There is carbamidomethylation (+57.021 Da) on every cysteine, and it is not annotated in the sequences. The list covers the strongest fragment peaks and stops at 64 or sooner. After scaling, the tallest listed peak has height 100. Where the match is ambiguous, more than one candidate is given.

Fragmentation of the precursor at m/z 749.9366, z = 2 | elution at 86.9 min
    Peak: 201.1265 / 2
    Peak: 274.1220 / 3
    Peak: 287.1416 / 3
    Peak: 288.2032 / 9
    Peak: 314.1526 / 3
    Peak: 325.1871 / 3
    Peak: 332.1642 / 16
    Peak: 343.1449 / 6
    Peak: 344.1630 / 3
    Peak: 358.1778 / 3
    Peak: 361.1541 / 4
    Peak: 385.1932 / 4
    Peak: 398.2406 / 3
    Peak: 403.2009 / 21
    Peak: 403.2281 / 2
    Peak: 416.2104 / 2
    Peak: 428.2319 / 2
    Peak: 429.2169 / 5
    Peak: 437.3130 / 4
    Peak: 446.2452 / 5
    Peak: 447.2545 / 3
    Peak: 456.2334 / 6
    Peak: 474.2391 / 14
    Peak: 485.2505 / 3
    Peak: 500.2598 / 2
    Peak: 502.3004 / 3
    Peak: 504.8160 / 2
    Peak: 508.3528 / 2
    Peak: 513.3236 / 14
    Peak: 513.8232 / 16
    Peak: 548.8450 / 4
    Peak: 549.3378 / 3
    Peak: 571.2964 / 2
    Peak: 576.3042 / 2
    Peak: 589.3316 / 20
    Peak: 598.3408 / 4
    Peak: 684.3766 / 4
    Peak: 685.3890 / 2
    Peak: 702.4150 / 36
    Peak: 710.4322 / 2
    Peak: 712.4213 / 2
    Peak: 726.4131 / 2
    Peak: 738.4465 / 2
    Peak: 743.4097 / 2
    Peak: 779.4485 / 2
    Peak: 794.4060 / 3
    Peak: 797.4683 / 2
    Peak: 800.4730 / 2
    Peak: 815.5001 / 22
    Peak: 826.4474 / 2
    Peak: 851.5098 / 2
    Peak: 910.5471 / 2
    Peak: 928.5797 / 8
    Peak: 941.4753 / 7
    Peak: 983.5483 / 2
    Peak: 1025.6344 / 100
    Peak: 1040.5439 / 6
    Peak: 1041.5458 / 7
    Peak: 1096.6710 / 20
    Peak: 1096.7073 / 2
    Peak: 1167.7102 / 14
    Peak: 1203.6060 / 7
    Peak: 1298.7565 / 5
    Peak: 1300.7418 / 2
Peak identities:
y2 +LR	288.2032
y3 +D	403.2281
y5 +VS	589.3316
y6 +I	702.4150
y7 +I	815.5001
b6	684.3766
b7 +I	797.4683
b8 +I	910.5471
y6-NH3	685.3890
Peptide candidates:
* HFKALSIIVSDLR: 65%
* HFKASLIIVSDLR: 25%
Two adjacent residues could be the other way round.
Precursor neutral mass: 1497.859 Da

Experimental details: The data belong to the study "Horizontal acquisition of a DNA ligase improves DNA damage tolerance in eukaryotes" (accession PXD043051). The sample was obtained from Adineta vaga. The sample: material: whole animal soluble protein extract. The peptides result from digestion with trypsin. Recorded on timsTOF Pro.